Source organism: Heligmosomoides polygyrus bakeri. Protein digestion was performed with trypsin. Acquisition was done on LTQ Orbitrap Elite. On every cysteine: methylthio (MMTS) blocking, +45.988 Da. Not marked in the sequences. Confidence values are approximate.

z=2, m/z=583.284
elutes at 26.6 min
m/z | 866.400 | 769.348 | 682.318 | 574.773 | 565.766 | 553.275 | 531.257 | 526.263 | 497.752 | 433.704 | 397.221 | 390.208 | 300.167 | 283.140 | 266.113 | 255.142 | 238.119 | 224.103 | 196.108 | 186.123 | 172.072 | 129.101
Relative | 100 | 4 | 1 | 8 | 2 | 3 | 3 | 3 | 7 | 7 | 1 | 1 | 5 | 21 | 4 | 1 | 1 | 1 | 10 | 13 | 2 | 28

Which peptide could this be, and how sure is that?
NGKPSEYTGGR
Match probability: 0.99
Also possible: none in contention

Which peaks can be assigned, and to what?
172.07 b2; 186.12 internal GK; 283.14 b3-NH3; 300.17 b3; 390.21 y4; 397.22 b4; 433.70 y8++; 497.75 y9++; 526.26 y10++; 553.28 y5; 574.77 parent-NH3++; 682.32 y6; 769.35 y7; 866.40 y8

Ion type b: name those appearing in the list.
b2, b3 and b4.